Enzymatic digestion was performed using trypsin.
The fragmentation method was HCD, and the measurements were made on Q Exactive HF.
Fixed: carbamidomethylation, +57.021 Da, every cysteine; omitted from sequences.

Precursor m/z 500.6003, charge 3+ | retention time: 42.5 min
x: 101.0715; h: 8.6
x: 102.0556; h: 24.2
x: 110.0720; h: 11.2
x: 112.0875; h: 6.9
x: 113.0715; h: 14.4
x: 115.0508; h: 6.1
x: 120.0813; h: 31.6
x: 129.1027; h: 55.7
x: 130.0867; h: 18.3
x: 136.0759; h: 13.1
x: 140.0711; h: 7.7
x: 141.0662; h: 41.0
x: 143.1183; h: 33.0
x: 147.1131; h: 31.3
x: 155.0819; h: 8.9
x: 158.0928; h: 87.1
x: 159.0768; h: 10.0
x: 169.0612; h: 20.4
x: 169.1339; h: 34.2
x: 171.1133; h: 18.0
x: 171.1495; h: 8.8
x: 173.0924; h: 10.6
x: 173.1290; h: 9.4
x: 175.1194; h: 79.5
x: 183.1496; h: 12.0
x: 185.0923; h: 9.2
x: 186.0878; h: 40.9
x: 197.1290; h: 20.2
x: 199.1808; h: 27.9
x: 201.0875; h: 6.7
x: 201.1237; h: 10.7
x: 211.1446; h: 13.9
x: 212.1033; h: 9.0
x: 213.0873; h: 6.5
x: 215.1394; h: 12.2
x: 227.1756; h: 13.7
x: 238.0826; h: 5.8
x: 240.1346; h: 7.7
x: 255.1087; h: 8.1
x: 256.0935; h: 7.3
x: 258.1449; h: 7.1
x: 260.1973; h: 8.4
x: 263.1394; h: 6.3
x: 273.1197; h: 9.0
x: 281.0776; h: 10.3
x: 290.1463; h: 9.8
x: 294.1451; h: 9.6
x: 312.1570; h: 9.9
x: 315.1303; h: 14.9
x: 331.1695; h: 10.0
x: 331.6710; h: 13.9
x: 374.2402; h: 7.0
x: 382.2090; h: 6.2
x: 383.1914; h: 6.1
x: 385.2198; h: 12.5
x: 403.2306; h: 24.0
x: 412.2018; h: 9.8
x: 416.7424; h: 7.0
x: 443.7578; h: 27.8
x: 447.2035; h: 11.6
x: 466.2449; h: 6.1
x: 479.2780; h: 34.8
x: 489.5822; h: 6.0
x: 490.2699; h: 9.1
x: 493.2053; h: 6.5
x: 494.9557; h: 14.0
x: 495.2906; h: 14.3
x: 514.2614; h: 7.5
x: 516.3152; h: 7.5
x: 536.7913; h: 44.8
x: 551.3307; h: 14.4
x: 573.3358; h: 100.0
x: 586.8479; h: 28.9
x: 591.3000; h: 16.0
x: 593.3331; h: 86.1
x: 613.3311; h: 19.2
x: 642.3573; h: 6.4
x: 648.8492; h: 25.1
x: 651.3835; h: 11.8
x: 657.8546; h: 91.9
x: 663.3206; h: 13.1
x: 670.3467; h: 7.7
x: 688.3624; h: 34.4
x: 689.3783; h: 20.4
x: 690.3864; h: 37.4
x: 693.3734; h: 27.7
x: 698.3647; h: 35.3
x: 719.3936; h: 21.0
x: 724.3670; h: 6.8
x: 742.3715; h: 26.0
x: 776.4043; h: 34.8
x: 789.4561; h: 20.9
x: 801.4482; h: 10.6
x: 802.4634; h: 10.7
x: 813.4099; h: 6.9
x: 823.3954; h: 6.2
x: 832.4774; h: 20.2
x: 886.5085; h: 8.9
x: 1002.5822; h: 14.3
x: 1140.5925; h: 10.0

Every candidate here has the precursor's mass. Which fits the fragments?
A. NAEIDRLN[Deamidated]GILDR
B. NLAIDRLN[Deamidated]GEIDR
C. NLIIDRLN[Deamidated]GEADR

The answer is NAEIDRLN[Deamidated]GILDR, option A. For the b and y ions, the match counts are 14 for A, 4 for B and 3 for C.

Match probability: 99%
Explained peaks: 175.1194 is y1+ +R, 290.1463 is y2+ +D, 403.2306 is y3+ +L, 516.3152 is y4+ +I, 573.3358 is y5+ +G, 688.3624 is y6+ +N[Deamidated], 801.4482 is y7+ +L, 479.2780 is y8++ +R, 536.7913 is y9++ +D, 593.3331 is y10++ +I, 657.8546 is y11++ +E, 693.3734 is y12++ +A, 186.0878 is b2+ +NA, 315.1303 is b3+ +E, 273.1197 is y2-NH3+, 385.2198 is y3-H2O+, 670.3467 is y6-H2O+, 648.8492 is y11-H2O++, 169.0612 is b2-NH3+, 158.0928 is a2+, 514.2614 is int. EIDR, 102.0556 is immonium E, 112.0875 is immonium R-NH3